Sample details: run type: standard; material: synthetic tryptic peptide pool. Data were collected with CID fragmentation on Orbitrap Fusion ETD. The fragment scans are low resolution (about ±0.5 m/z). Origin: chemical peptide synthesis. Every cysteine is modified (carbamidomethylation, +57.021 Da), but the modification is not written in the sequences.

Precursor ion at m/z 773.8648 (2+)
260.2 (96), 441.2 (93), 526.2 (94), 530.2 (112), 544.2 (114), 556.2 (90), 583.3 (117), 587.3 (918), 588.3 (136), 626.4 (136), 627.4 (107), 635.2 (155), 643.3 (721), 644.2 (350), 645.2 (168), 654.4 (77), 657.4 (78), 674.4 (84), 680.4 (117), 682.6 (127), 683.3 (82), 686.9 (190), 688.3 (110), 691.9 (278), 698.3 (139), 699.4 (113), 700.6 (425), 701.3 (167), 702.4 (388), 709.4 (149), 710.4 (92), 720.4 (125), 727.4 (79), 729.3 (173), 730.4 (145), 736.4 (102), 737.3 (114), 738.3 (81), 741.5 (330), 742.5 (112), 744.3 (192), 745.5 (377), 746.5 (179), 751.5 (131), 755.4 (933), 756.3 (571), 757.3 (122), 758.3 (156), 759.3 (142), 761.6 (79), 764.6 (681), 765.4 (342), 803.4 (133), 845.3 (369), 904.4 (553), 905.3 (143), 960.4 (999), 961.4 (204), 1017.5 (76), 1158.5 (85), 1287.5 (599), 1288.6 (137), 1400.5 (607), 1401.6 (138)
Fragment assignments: 260.2 is y2 +IQ, 587.3 is y5 +PTE, 702.4 is y6 +D, 803.4 is y7 +T, 904.4 is y8 +T, 1017.5 is y9 +I, 530.2 is b5, 643.3 is b6 +I, 744.3 is b7 +T, 845.3 is b8 +T, 960.4 is b9 +D, 1158.5 is b11 +PT, 1287.5 is b12 +E, 1400.5 is b13 +I, 727.4 is b7-NH3, 764.6 is prec-H2O++, 588.3 is y5 M+1, 644.2 is b6 M+1, 905.3 is y8 M+1, 961.4 is b9 M+1, 1288.6 is b12 M+1, 1401.6 is b13 M+1
Shortlist:
#1 NDKGDITTDPTEIQ - firm
PTMs: none | Theoretical neutral mass: 1545.7158 Da | Error: -0.5 ppm | Backbone bonds with an ion: 8 of 13 | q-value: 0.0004 | Neutral mass: 1545.715 Da | Cleavage: one end was not made by the enzyme